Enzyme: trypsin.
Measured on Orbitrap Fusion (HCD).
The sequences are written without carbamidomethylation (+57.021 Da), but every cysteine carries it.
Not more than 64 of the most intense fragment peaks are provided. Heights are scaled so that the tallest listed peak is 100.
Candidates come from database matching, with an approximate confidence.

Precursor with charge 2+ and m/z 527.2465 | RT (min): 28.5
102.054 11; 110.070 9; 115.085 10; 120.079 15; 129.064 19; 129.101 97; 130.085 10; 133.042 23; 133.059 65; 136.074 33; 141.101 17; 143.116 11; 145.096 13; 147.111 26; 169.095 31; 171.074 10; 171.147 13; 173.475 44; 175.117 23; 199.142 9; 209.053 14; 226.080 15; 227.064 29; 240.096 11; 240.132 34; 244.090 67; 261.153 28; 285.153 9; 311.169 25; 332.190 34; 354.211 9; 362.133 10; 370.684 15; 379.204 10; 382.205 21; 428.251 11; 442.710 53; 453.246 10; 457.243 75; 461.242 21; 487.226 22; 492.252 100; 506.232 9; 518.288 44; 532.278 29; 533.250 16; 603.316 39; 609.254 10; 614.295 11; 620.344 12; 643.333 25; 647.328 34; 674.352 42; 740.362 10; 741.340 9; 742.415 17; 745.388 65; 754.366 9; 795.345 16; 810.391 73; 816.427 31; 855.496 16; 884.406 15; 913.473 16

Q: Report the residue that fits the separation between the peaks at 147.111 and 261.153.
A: The observed gap, 114.042, agrees with the residue mass of asparagine (N), 114.043.

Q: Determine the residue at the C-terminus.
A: Lysine, K.

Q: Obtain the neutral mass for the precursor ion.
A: Result 1052.478 Da; calc: (m/z − 1.00728) × 2.

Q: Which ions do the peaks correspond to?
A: y1 = 147.11 | y2 = 261.15 | y3 = 332.19 | y5 = 518.29 | y6 = 647.33 | y7 = 810.39 | b2 = 244.09 | y1-H2O = 129.10 | y1-NH3 = 130.09 | b2-H2O = 226.08 | b2-NH3 = 227.06 | int. VAN = 285.15 | Imm-E = 102.05 | Imm-Y = 136.07

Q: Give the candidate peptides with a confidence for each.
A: DQYESVANK 99%

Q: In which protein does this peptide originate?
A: Type I cytoskeletal 13-like protein (ROHU_035634, A0A498NRP5), residues 171 to 179.